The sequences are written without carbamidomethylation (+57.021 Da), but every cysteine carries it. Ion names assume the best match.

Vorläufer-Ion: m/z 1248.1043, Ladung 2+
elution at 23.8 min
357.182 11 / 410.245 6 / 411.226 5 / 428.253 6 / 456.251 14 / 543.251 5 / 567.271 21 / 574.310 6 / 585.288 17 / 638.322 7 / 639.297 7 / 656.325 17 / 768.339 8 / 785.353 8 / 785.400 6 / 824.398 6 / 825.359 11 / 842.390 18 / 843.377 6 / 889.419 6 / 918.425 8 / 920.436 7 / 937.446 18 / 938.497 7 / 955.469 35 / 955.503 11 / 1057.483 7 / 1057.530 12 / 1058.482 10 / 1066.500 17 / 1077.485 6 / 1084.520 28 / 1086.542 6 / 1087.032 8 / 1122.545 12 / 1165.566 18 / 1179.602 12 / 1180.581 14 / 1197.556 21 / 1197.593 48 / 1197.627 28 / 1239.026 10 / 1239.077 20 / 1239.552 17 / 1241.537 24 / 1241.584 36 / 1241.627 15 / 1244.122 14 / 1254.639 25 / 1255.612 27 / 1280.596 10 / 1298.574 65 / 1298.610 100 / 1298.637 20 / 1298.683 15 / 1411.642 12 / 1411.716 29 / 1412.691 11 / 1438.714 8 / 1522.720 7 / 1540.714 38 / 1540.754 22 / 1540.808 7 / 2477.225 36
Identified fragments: 1298.61 (y13+); 1197.59 (b11+); 1540.71 (y15+); 1241.58 (y12+); 955.47 (b9+); 1084.52 (b10+); 1254.64 (b12+); 567.27 (b5-H2O+); 1239.08 (precursor-H2O++); 937.45 (b9-H2O+); 842.39 (b8+); 1165.57 (b23++); 585.29 (b5+); 656.33 (b6+); 1066.50 (b10-H2O+); 1180.58 (b11-NH3+); 456.25 (b4+); 1179.60 (b11-H2O+); 357.18 (b3+); 825.36 (b8-NH3+); 1280.60 (y13-H2O+); 785.35 (b7+); 768.34 (b7-NH3+); 1438.71 (b14+); 1522.72 (y15-H2O+); 920.44 (y18++); 639.30 (b6-NH3+); 1057.48 (y10+); 638.32 (b6-H2O+); 1086.54 (b21++); 889.42 (y8+); 428.25 (a4+)
Candidate: ELNVEAEGIEIGPSPAEADHIASF - high, 99%
Modified residues: none
Monoisotopic mass: 2494.1864 Da
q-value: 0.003
Observed mass: 2494.194 Da
Cleavage: one end was not made by the enzyme
Order not fixed by the main ion series: E1-N3, P13-S14, P15-A16, E17-I21, A22-S23

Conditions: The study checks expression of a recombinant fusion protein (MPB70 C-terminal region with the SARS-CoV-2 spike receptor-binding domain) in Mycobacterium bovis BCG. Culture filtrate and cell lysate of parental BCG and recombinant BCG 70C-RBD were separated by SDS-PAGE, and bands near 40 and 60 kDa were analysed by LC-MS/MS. Sample conditions: organism: Mycobacterium bovis BCG; medium: Sauton medium; extract: SDS-PAGE gel band, in-gel trypsin digest. The sample was digested using trypsin. Instrument of acquisition: TripleTOF 5600.